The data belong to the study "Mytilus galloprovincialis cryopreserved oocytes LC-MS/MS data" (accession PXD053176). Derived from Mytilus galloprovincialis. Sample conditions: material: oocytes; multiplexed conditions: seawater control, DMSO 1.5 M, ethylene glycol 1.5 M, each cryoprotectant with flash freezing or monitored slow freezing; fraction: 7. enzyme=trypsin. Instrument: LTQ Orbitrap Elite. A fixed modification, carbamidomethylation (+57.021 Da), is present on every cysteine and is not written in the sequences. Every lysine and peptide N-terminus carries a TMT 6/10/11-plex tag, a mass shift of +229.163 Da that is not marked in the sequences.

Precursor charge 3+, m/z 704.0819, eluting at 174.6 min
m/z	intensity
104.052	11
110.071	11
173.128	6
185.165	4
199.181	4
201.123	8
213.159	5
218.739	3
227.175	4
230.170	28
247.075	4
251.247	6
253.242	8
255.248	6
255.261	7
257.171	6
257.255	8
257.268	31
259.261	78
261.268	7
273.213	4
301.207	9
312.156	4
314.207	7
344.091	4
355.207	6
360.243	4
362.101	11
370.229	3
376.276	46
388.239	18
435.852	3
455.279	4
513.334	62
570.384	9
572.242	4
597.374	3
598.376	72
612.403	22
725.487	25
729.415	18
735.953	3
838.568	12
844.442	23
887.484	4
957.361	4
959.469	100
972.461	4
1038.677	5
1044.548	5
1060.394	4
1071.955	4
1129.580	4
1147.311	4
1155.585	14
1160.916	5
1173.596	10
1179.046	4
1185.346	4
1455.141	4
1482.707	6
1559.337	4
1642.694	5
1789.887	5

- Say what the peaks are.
  104.052 = Imm-M, 110.071 = Imm-H, 173.128 = int TV-CO, 185.165 = int VL-CO, 199.181 = int LL-CO, 201.123 = int TV, 213.159 = int VL, 227.175 = int LL, 230.170 = tag ion, 247.075 = int MD, 257.171 = y2++, 273.213 = a1, 301.207 = b1, 314.207 = int ITV, 360.243 = a2, 362.101 = int MDD, 370.229 = b2-H2O, 376.276 = y1, 388.239 = b2, 513.334 = y2, 570.384 = a4, 598.376 = b4, 612.403 = y3, 725.487 = y4, 729.415 = b5, 838.568 = y5, 844.442 = b6, 959.469 = b7, 1038.677 = y7, 1155.585 = b9-H2O, 1173.596 = b9

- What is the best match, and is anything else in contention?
  ASPIMDDITVLLVHK
Estimated confidence: 99%

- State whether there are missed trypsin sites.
  No.

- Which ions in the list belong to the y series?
  y1, y2, y3, y4, y5 and y7.